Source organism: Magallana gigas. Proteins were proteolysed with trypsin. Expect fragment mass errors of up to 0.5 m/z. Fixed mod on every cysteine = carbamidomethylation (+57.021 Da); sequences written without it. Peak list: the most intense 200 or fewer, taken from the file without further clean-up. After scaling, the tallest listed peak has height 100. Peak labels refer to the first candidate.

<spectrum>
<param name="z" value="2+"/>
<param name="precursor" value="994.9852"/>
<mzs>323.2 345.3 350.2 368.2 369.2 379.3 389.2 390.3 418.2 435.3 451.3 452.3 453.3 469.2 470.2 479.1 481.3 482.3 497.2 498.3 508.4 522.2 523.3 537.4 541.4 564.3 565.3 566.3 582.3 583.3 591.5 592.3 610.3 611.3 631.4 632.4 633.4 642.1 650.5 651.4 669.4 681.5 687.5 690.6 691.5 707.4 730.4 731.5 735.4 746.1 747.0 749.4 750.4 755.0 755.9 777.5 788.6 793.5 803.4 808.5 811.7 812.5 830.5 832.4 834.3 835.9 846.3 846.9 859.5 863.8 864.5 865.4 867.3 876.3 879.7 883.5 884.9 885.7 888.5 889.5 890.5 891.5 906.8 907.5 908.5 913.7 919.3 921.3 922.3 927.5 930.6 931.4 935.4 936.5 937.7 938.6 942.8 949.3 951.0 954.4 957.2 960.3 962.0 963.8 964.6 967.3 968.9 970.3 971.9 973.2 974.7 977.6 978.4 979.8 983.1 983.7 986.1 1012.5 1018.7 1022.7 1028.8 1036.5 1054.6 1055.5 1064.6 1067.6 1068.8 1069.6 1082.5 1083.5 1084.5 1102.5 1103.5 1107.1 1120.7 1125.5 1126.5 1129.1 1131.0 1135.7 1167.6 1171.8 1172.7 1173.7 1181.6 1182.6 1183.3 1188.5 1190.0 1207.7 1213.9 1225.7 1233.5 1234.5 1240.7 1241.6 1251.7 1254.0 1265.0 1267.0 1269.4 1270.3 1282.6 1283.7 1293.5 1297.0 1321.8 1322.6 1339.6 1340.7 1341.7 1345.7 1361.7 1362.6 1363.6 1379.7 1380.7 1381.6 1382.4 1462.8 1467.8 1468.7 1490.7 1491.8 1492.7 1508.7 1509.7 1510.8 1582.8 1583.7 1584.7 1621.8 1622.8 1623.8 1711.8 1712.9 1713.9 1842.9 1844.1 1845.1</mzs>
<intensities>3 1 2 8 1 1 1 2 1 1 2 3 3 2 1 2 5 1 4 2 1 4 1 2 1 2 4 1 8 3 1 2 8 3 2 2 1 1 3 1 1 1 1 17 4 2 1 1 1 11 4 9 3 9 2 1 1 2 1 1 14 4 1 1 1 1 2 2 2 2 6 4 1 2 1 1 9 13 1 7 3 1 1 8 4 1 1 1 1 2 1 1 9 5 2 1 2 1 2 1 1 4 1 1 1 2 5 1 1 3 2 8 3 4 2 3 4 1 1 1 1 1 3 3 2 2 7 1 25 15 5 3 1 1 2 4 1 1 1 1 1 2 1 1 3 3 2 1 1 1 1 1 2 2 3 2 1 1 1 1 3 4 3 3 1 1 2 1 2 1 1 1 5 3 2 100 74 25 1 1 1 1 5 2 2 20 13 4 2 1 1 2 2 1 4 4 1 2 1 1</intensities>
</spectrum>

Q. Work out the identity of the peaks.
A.
y4 522.2
y5 650.5
y6 749.4
y7 864.5
y8 935.4
y9 1082.5
y10 1181.6
y11 1282.6
y12 1379.7
y12^2 690.6
y13 1508.7
y13^2 755.0
y14 1621.8
y14^2 811.7
y15^2 884.9
b3 368.2
b4 481.3
b5 610.3
b8 907.5
b9 1054.6
b10 1125.5
b11 1240.7
b15 1711.8
y7-H2O 846.3
y12-H2O 1361.7
y13-H2O 1490.7
y13-H2O^2 746.1
b5-H2O 592.3
b8-H2O 889.5
a4 453.3
a5 582.3
p-H2O^2 986.1
b3 isotope 369.2
b4 isotope 482.3
y4 isotope 523.3
b5 isotope 611.3
y5 isotope 651.4
y6 isotope 750.4
y7 isotope 865.4
b8-H2O isotope 890.5
b8 isotope 908.5
y8 isotope 936.5
y9 isotope 1083.5
b10 isotope 1126.5
b11 isotope 1241.6
y11 isotope 1283.7
y12 isotope 1380.7
y13-H2O isotope 1491.8
y13 isotope 1509.7
y14 isotope 1622.8
b15 isotope 1712.9

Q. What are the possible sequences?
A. GYFIEPTVFADVKDEMK
Confidence in the match: almost certain

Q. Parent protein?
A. aldehyde dehydrogenase (NAD(+)) (CGI_10012671, K1QNT7), residues 397 to 413; number of other genes with the same peptide: 2.

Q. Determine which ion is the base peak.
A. For m/z 1379.7, the assignment is y12: the last 12 residues (PTVFADVKDEMK), charge 1+.